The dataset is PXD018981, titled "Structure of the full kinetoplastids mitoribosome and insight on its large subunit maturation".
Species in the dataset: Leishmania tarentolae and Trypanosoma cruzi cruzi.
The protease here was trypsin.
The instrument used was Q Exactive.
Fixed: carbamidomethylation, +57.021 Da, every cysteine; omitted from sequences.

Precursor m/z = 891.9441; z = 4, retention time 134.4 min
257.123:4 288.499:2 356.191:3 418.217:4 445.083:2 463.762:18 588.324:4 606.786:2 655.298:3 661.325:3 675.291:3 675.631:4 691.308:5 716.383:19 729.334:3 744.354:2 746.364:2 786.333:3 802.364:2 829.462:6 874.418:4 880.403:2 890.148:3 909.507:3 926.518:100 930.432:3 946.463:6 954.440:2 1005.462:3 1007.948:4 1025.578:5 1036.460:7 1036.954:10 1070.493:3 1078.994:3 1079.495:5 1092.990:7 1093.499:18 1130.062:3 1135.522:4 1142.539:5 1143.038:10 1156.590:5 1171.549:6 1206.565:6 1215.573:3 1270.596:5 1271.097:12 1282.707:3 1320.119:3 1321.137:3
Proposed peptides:
  GKGGSMHMYSVKNNFFGGN(deam)GIVGAQVPIGAGLGWR, probability 0.60
  GKGGSMHMYSVKN(deam)NFFGGNGIVGAQVPIGAGLGWR, probability 0.15
  GKGGSMHMYSVKNN(deam)FFGGNGIVGAQVPIGAGLGWR, probability 0.15
  other, probability 0.10
Peak assignments (first sequence): GAQ internal at 257.123 | VGAQ internal at 356.191 | y3 at 418.217 | y9 2+ at 463.762 | y5 at 588.324 | b7 at 655.298 | b20 3+ at 691.308 | y7 at 716.383 | b8 at 786.333 | y8 at 829.462 | y9-NH3 at 909.507 | y9 at 926.518 | b19 2+ at 1007.948 | y10 at 1025.578 | b20 2+ at 1036.460 | b20 2+ 13C at 1036.954 | b21 2+ at 1092.990 | b21 2+ 13C at 1093.499 | b22 2+ at 1142.539 | b22 2+ 13C at 1143.038 | b24 2+ at 1206.565 | b25 2+ at 1270.596 | b25 2+ 13C at 1271.097 | b26 2+ at 1320.119